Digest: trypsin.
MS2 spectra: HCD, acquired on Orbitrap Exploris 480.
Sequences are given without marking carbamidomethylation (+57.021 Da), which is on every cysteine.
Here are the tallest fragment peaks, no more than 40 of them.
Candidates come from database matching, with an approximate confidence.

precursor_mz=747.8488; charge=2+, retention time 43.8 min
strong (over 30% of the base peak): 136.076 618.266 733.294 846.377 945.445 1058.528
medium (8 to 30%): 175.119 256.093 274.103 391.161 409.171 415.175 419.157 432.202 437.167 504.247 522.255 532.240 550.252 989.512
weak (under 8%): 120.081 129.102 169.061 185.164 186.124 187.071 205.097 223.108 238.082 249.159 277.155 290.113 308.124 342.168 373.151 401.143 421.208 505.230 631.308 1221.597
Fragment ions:
imm(Y)	136.076
b2-18	169.061
y1	175.119
b2	187.071
YI-28 internal	249.159
b3-18	256.093
b3	274.103
YI internal	277.155
GSY-18 internal	290.113
GSY internal	308.124
a4	409.171
y3-17	415.175
b4-18	419.157
GSYI internal	421.208
y3	432.202
b4	437.167
a5	522.255
b5-18	532.240
b5	550.252
y5	618.266
b6-18	631.308
y6	733.294
y7	846.377
y8	945.445
y9	1058.528
y10	1221.597
Interpretation: EGSYIVIDGEPCR
Certainty: near certain, 99%
Modified residues: only the fixed ones | Molecular formula: C63H99N17O23S | Precursor error: +0.7 ppm | Share of listed intensity explained: 86% | Bond coverage: 9 of 12 | Neutral mass: 1493.683 Da | Order taken from the database: E1-G2, G9-E10, P11-C12